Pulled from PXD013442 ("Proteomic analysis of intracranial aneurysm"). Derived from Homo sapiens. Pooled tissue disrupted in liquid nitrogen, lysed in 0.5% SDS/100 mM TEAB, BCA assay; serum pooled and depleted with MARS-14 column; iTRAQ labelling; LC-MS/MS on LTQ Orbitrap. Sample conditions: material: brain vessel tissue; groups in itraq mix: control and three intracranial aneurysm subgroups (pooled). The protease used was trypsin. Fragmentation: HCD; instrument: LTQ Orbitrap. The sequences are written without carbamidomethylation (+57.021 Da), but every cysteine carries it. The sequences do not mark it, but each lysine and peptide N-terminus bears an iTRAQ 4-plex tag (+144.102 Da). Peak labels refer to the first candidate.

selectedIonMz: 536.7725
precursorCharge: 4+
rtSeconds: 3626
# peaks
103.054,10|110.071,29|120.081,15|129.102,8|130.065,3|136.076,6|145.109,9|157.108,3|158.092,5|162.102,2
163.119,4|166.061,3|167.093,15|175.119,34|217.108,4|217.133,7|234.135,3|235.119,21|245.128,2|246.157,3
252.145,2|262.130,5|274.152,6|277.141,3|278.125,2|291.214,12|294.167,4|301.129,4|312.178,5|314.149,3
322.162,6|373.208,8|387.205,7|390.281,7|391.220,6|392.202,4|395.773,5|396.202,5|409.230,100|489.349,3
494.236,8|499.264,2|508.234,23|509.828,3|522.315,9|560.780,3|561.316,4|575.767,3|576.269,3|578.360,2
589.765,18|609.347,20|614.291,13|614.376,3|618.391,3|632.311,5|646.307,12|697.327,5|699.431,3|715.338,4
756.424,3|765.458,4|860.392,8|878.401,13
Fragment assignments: y1 +R at 175.119; y2 +H at 312.178; y3 +P at 409.230; y4 +L at 522.315; y5 +S at 609.347; b1 +E at 274.152; b3 +PQ at 499.264; b4 +D at 614.291; b5 +T at 715.338; b6 +Y at 878.401; b7^2 +H at 508.234; b8^2 +Y at 589.765; b9^2 +L at 646.307; y1-H2O at 157.108; y1-NH3 at 158.092; y2-H2O at 294.167; y3-H2O at 391.220; y3-NH3 at 392.202; b5-H2O at 697.327; b6-H2O at 860.392; a1 at 246.157; int. PF-CO at 217.133; int. PH at 235.119; int. PF at 245.128; int. YH at 301.129; imm H at 110.071; imm F at 120.081; imm Y at 136.076; whole tag at 145.109
Sequence: EPQDTYHYLPFSLPHR
Assignment confidence: almost certain
Modifications: only the fixed ones
Formula: C97[13C]3H142N25[15N]O27
Calculated mass: 2143.0609 Da
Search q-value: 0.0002
Protein match: Clusterin (CLU, P10909)
Protein positions: 199-214
Organism: Homo sapiens